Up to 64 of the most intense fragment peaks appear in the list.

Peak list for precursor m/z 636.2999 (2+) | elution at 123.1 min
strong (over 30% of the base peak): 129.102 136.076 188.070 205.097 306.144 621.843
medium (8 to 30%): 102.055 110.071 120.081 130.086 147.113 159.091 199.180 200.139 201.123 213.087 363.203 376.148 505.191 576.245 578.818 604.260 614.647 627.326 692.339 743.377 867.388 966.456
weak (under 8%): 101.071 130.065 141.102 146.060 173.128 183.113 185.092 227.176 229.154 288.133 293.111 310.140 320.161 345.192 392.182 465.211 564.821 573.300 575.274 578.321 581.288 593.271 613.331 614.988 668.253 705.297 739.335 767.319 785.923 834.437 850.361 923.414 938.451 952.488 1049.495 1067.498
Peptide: AKYPDYEVTW
Assignment confidence: 99%
Also possible: -
Mods: none
Mass error: -1.4 ppm
Share of listed intensity explained: 38%
Bond coverage: 5 of 9
Protein's organism: Homo sapiens
Observed mass: 1270.585 Da
Order not shown by the fragments: A1-K2, P4-E7
Fragment annotation: y1 205.097 | y2 306.144 | b2 200.139 | b3 363.203 | b7 867.388 | b8 966.456 | b9 1067.498 | y2-H2O 288.133 | b2-NH3 183.113 | b3-H2O 345.192 | b7-NH3 850.361 | b9-H2O 1049.495 | int. YPD 376.148 | int. YEV 392.182 | int. PDYE 505.191 | int. PDYEV 604.260 | imm(E) 102.055 | imm(Y) 136.076 | imm(W) 159.091

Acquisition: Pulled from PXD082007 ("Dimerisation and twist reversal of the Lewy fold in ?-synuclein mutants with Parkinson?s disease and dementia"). Organism(s): Homo sapiens. Recorded for this sample: material: brain; extract: sarkosyl-insoluble fraction; method: label-free LC-MS/MS, Q Exactive Plus. For digestion, trypsin was used. Note that fragmentation was by HCD.